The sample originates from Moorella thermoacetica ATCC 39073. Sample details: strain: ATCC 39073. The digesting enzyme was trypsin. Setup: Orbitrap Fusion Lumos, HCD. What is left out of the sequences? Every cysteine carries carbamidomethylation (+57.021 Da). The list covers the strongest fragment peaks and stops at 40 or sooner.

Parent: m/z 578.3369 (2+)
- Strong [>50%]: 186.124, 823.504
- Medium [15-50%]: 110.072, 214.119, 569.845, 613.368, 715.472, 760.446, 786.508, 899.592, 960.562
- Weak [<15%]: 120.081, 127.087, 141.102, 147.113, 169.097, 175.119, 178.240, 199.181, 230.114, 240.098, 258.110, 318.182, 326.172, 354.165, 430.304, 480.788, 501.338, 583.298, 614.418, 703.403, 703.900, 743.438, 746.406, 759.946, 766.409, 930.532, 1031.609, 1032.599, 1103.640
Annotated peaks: 175.12 -> y1+, 743.44 -> y7+
Proposed peptide: LGLEAAIELAR
Confidence in the match: toss-up, 60%
Likely also present: QELATIAGLLK (2+, m/z 578.85): 147.11 -> y1+, 258.11 -> b2+, 430.30 -> y4+, 501.34 -> y5+, 715.47 -> y7+, 786.51 -> y8+, 899.59 -> y9+